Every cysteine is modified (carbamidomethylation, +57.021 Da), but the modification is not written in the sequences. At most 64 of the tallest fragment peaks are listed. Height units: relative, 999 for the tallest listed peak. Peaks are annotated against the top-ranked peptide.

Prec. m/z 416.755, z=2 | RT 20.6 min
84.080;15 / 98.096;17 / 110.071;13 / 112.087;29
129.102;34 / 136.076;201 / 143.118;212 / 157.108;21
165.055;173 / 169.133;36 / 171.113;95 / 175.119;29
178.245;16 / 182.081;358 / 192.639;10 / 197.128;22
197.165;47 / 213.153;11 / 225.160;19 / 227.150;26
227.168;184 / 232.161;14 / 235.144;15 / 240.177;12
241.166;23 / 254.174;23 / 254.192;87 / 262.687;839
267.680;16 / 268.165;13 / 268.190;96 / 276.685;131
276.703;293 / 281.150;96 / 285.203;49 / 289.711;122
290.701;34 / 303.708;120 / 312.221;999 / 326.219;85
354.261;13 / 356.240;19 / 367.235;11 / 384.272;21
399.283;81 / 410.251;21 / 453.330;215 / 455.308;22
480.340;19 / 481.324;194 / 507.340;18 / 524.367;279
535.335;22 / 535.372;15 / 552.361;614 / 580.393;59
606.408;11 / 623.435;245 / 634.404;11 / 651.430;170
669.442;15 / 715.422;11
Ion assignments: imm. K-NH3 = 84.080 | imm. R-NH3 = 112.087 | imm. Y = 136.076 | y1 = 182.081 | b4-H2O++ = 232.161 | b4++ = 241.166 | b5-H2O++ = 267.680 | int(PVA) = 268.165 | b5++ = 276.685 | y2 = 281.150 | b2 = 285.203 | b6++ = 326.219 | a3 = 354.261 | int(PVAV) = 367.235 | a4 = 453.330 | b4 = 481.324 | a5 = 524.367 | b5-NH3 = 535.335 | b5 = 552.361 | a6 = 623.435 | b6-NH3 = 634.404 | b6 = 651.430
Assignment: RKPVAVY
Confidence: good
Modifications: none; Chemical formula: C39H65N11O9; Theoretical neutral mass: 831.4967 Da; Termini: one end was not made by the enzyme

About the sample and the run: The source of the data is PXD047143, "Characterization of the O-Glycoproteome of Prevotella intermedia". The sample material stems from Prevotella intermedia ATCC 25611 = DSM 20706. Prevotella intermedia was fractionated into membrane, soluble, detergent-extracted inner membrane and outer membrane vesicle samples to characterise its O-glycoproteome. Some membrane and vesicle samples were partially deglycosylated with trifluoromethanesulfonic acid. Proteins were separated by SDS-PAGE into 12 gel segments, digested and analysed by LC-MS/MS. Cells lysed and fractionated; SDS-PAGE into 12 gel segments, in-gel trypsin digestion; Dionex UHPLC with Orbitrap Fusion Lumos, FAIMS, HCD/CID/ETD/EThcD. Digestion: trypsin. Source instrument: Orbitrap Fusion Lumos.